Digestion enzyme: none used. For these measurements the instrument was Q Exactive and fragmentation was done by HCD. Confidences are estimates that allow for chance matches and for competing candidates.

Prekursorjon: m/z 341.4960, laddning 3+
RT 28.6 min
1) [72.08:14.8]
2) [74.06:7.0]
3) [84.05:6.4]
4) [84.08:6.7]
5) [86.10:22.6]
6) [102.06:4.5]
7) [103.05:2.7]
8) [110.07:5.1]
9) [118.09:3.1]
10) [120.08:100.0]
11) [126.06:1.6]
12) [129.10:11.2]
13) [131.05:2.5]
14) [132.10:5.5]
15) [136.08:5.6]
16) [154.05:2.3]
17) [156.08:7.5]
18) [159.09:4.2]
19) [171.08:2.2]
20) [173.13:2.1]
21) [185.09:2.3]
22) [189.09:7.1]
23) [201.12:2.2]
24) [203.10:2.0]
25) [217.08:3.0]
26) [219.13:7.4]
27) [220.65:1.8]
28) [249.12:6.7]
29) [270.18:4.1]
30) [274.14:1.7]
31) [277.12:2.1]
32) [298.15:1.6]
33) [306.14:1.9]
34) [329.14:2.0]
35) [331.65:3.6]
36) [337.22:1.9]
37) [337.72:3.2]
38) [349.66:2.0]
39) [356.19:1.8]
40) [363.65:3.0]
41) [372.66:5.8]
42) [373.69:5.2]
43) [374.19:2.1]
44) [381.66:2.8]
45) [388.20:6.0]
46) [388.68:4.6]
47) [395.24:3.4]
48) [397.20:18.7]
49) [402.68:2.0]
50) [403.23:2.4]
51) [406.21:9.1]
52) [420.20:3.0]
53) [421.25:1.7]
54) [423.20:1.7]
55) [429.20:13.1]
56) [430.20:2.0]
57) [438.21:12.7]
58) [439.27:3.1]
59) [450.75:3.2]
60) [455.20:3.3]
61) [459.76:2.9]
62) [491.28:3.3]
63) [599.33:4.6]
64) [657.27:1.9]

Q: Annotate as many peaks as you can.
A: 84.05 (imm. E-H2O), 86.10 (imm. L/I), 102.06 (imm. E), 110.07 (imm. H), 120.08 (imm. F), 132.10 (y(1)), 201.12 (y(2)-H2O), 219.13 (y(2)), 249.12 (a(2)), 277.12 (b(2)), 356.19 (y(3)), 373.69 (y(6)++), 402.68 (b(6)++), 406.21 (y(7)-CH4SO++), 429.20 (y(7)-H2O++), 438.21 (y(7)++), 599.33 (y(5))

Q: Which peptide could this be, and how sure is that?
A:
#1 FEM(+15.99)SRHSL, probability 99%